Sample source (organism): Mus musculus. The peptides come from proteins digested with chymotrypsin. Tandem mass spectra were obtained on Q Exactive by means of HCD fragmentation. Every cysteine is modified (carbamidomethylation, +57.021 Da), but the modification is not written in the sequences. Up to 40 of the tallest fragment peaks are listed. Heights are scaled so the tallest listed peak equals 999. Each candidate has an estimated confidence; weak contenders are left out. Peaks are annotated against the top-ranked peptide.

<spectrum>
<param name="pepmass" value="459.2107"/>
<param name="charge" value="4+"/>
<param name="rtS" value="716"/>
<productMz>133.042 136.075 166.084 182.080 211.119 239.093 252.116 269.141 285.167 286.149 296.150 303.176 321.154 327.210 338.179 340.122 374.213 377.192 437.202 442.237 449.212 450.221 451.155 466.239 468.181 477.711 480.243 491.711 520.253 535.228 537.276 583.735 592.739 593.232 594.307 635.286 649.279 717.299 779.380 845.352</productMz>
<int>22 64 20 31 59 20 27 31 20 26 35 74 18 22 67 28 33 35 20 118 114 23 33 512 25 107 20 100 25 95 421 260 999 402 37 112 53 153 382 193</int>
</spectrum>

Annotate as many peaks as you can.
182.080 = y1; 338.179 = y2; 466.239 = y3; 537.276 = y4; 269.141 = y4^2; 327.210 = b3; 442.237 = b4; 717.299 = b6; 845.352 = b7; 491.711 = b8^2; 535.228 = b9^2; 592.739 = b10^2; 649.279 = b11^2; 321.154 = y2-17; 449.212 = y3-17; 520.253 = y4-17; 211.119 = b2-17; 583.735 = b10-18^2; 285.167 = int. QR; 340.122 = int. HSD; 468.181 = int. DQHS; 133.042 = imm(C(cam)); 136.075 = imm(Y)

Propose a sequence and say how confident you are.
ARVDCDQHSDIAQRY (prob. 99%)

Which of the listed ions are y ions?
y1, y2, y3 and y4.